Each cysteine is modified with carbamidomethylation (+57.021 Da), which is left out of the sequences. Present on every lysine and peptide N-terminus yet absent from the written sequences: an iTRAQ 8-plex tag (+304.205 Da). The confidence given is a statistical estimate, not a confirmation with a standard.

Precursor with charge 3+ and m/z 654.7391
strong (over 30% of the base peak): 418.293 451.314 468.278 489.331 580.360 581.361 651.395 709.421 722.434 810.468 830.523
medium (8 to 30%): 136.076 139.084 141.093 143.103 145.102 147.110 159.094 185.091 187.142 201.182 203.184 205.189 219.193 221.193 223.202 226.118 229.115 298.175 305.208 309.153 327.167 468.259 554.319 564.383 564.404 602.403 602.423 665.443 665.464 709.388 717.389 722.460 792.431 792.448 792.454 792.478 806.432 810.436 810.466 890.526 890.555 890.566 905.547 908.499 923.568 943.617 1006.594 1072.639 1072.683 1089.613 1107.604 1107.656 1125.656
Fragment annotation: 418.293 -> b1+, 451.314 -> y1+, 489.331 -> b2+, 564.404 -> y2+, 602.423 -> b3+, 665.443 -> y3+, 830.523 -> b5+, 890.566 -> y5+, 943.617 -> b6+, 1072.639 -> b7+
Best match: IAILDIEPQTLK, 99%
Mods: only the fixed ones; Chemical formula: C76[13C]14H156N20[15N]2O25; Intensity explained: 28%; Taxon: Felis catus

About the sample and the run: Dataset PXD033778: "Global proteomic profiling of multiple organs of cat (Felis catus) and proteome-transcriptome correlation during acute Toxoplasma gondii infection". Source organism: Felis catus. The sample: time: 7 days post-infection. Protein digestion was performed with trypsin. For these measurements the instrument was TripleTOF 5600.